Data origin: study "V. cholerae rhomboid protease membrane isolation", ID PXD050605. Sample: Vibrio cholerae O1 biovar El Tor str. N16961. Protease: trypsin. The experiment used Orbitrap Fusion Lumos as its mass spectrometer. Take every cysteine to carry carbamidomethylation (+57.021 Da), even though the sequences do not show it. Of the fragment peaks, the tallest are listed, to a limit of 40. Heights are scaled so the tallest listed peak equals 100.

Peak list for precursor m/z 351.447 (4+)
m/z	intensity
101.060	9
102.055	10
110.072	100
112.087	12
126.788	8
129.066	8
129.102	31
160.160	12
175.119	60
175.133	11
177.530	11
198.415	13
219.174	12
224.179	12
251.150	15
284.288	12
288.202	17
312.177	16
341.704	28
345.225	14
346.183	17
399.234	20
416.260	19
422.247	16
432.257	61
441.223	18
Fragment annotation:
m/z 110.072: H immonium
m/z 175.119: y1
m/z 441.223: y3
m/z 312.177: y2
m/z 112.087: R-NH3 immonium
m/z 102.055: E immonium
Potential peptides:
1. KRAENHILEHR - highly likely, 90%
Elemental formula: C59H99N23O17 | Calculated monoisotopic mass: 1401.7589 Da | Intensity explained: 38% | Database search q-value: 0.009 | Protein match: DUF4160 domain-containing protein (VC_A0497, Q9KM85) | Location: 58-68 | Taxon: Vibrio cholerae | Measured neutral mass: 1401.759 Da | Order not fixed by the main ion series: K1-L8